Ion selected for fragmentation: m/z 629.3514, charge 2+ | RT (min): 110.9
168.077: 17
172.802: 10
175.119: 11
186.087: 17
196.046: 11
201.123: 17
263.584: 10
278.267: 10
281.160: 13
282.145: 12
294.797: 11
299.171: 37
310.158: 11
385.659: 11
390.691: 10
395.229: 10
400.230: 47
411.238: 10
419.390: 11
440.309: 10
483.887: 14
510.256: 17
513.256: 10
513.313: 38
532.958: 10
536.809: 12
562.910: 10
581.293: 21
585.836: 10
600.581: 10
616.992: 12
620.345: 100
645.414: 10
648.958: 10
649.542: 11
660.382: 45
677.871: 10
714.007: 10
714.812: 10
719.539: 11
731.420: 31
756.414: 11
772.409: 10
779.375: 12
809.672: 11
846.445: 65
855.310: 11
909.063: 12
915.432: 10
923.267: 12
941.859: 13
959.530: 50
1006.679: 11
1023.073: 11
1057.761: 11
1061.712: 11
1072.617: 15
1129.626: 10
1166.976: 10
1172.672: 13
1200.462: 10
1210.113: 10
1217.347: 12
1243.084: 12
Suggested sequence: QGLLDAFLGPAR
Posterior probability: 0.99
Calculated mass: 1256.6877 Da | Precursor error: +0.4 ppm | Explained intensity: 54% | From protein: Uricase (CHLRE_12g504950v5, A0A2K3D311) | Observed mass: 1256.688 Da
Ions assigned: 168.077 b2-H2O, 175.119 y1, 186.087 b2, 281.160 b3-H2O, 282.145 b3-NH3, 299.171 b3, 395.229 b4-NH3, 400.230 y4, 510.256 b5-NH3, 513.313 y5, 536.809 y10^2, 581.293 b6-NH3, 620.345 prec-H2O^2, 660.382 y6, 731.420 y7, 846.445 y8, 959.530 y9, 1072.617 y10, 1129.626 y11

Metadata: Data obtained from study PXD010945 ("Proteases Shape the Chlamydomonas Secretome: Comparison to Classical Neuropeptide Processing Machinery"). Organism: Chlamydomonas reinhardtii. Recorded for this sample: material: soluble secretome of mating gametes; extract: SDS-PAGE gel slice, tryptic digest. Proteins were cut into peptides with trypsin. Spectra were acquired on Orbitrap Fusion.